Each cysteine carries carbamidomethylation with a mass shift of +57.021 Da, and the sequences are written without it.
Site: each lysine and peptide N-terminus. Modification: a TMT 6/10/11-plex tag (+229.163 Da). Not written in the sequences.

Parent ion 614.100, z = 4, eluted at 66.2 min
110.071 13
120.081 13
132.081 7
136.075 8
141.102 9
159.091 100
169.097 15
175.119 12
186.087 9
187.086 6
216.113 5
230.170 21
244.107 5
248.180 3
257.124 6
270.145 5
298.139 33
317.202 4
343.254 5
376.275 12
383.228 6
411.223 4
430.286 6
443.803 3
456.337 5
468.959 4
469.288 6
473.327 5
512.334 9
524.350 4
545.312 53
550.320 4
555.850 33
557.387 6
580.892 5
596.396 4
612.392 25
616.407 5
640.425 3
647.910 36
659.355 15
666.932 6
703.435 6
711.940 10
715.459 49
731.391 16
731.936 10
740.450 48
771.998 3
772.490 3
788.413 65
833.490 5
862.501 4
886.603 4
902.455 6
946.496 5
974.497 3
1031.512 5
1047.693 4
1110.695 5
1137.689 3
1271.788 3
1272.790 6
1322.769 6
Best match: SLDWGWGQAISHQLLKR, 0.99
Modifications: only the fixed ones
Theoretical neutral mass: 2452.3745 Da
Explained intensity: 64%
Bonds covered: 13 of 16
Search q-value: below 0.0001
Taxon: Mus musculus
Order taken from the database: Q13-K16
Matched peaks: 110.071 -> immonium H, 159.091 -> immonium W, 175.119 -> y1, 186.087 -> int. GQ, 216.113 -> int. WG-CO, 230.170 -> intact tag, 244.107 -> int. WG, 257.124 -> int. GQA, 317.202 -> b1, 430.286 -> b2, 443.803 -> y5++, 512.334 -> y6++, 545.312 -> b3, 555.850 -> y7++, 612.392 -> y8++, 647.910 -> y9++, 711.940 -> y10++, 731.391 -> b4, 731.936 -> y11-NH3++, 740.450 -> y11++, 788.413 -> b5, 833.490 -> y12++, 886.603 -> y5, 946.496 -> a6, 974.497 -> b6, 1031.512 -> b7, 1110.695 -> y7

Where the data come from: This sample is of Mus musculus origin. Cleaved with trypsin. How were the spectra acquired? On Orbitrap Exploris 240, using HCD.